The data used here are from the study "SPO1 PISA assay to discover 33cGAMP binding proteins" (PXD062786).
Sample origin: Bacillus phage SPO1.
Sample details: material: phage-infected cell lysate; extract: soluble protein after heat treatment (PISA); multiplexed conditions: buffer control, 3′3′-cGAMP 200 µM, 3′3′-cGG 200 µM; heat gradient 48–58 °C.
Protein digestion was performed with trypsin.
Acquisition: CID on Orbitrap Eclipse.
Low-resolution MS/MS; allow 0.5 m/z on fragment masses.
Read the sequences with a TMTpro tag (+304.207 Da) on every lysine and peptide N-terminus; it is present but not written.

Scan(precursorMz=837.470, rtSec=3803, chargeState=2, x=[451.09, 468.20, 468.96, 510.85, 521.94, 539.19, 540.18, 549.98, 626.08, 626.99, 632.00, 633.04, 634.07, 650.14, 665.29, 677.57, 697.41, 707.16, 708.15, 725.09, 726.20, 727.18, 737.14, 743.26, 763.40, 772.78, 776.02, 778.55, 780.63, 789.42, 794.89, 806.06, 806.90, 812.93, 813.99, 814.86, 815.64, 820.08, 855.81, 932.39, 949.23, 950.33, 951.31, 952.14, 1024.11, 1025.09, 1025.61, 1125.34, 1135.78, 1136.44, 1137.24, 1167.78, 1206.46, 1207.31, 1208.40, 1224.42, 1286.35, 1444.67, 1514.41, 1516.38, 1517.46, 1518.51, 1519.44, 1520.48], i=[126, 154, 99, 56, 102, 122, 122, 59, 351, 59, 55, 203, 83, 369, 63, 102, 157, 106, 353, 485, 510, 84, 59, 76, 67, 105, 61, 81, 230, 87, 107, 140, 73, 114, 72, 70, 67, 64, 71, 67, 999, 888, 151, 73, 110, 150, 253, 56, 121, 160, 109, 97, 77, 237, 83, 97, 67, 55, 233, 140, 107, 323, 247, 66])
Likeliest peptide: YASVPSDQAK
How sure: confident, 99%
Theoretical neutral mass: 1672.9281 Da | Explained intensity: 30% | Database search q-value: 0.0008 | Order not fixed by the main ion series: P5-D7
Annotated peaks:
- 949.23: y6
- 725.09: b4
- 650.14: y3
- 626.08: b3
- 468.20: b1
- 451.09: y1
- 539.19: b2
- 1024.11: b7
- 707.16: b4-H2O
- 521.94: y2
- 932.39: y6-NH3
- 626.99: b3 iso1